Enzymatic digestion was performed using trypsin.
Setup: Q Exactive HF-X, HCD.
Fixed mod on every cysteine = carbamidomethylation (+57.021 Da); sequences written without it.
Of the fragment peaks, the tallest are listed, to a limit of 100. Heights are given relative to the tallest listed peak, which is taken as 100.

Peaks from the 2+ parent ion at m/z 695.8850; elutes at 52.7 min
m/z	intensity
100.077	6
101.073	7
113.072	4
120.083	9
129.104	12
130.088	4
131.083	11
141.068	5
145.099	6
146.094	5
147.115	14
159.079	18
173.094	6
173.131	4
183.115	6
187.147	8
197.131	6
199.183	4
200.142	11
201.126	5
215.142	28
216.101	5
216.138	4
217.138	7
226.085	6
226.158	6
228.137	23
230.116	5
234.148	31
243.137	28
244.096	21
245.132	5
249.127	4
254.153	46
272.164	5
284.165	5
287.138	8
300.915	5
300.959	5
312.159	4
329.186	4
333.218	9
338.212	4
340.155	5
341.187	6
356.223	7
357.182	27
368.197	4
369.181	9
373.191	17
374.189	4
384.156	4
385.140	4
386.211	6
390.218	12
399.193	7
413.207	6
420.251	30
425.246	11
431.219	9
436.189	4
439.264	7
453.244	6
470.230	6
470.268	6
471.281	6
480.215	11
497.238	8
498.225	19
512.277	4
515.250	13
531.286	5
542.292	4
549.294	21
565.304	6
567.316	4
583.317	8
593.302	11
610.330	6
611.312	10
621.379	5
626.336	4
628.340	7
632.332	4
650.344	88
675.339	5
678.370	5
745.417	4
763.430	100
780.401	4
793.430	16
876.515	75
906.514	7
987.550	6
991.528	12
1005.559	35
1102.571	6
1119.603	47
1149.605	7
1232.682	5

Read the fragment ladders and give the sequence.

In neutral form, the 2+ precursor at m/z 695.8850 has a mass of 1389.755 Da.

y ladder, read from the C-terminal end, beginning with water plus a proton (19.018):
y1 147.115: +128.097 = K
y2 234.148: +87.033 = S
y3 333.218: +99.070 = V
y4 420.251: +87.033 = S
y5 549.294: +129.043 = E
y6 650.344: +101.050 = T
y7 763.430: +113.086 = L/I
y8 876.515: +113.085 = L/I
y9 1005.559: +129.044 = E
y10 1119.603: +114.044 = N
y11 1232.682: +113.079 = L/I
Delta mass, final y ion to intact peptide (MH+): 158.08 = perhaps A + S, or G + T (order unknown)

In the b series, reading runs from the N-terminus and begins at a proton (1.007):
b2 159.079: +158.072 = perhaps A + S, or G + T (order unknown)
b3 272.164: +113.085 = L/I
b4 386.211: +114.047 = N
b5 515.250: +129.039 = E
b6 628.340: +113.090 = L/I

From these steps alone: (158.072 Da)LNELLTESVSK. L is written for L/I.

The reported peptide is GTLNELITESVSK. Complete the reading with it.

158.072 Da is GT, whose residues add up to 158.069.
The whole peptide comes to 1389.735 Da, against 1389.755 measured.

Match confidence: 0.99
Marked peaks: y(1)-18 = 129.10, y(1)-17 = 130.09, a(2) = 131.08, b(2)-18 = 141.07, y(1) = 147.12, b(2) = 159.08, TL-28 internal = 187.15, TL-18 internal = 197.13, LN-28 internal = 200.14, TL internal = 215.14, NE-28 internal = 216.10, y(2)-18 = 216.14, NE-18 internal = 226.09, LN internal = 228.14, y(2) = 234.15, EL internal = 243.14, NE internal = 244.10, b(3)-18 = 254.15, b(3) = 272.16, TLN internal = 329.19, y(3) = 333.22, ELI-18 internal = 338.21, ELI internal = 356.22, LNE internal = 357.18, b(4)-18 = 368.20, b(4)-17 = 369.18, b(4) = 386.21, y(4) = 420.25, ITES internal = 431.22, LNEL internal = 470.27, b(5)-18 = 497.24, b(5)-17 = 498.23, b(5) = 515.25, y(5)-18 = 531.29, y(5) = 549.29, b(6)-18 = 610.33, b(6)-17 = 611.31, b(6) = 628.34, y(6)-18 = 632.33, y(6) = 650.34, y(7)-18 = 745.42, y(7) = 763.43, y(8) = 876.52, y(9)-18 = 987.55, y(9) = 1005.56, y(10)-17 = 1102.57, y(10) = 1119.60, y(11) = 1232.68